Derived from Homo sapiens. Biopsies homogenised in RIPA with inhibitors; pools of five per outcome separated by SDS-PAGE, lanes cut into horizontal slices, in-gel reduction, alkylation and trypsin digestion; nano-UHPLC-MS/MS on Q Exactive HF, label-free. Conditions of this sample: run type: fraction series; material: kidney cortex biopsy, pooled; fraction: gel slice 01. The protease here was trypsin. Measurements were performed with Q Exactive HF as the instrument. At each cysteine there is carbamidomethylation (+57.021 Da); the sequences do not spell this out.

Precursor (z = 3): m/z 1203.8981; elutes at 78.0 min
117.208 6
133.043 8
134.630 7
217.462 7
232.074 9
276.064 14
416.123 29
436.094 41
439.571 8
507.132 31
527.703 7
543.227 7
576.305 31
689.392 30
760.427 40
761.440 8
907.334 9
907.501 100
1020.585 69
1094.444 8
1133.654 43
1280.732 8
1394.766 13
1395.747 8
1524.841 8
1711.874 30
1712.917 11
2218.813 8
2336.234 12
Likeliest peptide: CDCAFGTLQSDGKNCAISTENFLIFALSNSLR (90%)
Modifications: only the fixed ones | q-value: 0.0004 | Neutral mass: 3608.672 Da | Stretches of unproven order: C1-D2, F5-I17, S18-E20, S28-R32
Identified fragments:
- y5, 576.31
- y6, 689.39
- y7, 760.43
- y8, 907.50
- y9, 1020.59
- y10, 1133.65
- y11, 1280.73
- y12, 1394.77
- y15, 1711.87
- b2, 276.06
- b3, 436.09
- b4, 507.13
- b8-18, 907.33
- a1, 133.04
- internal CA, 232.07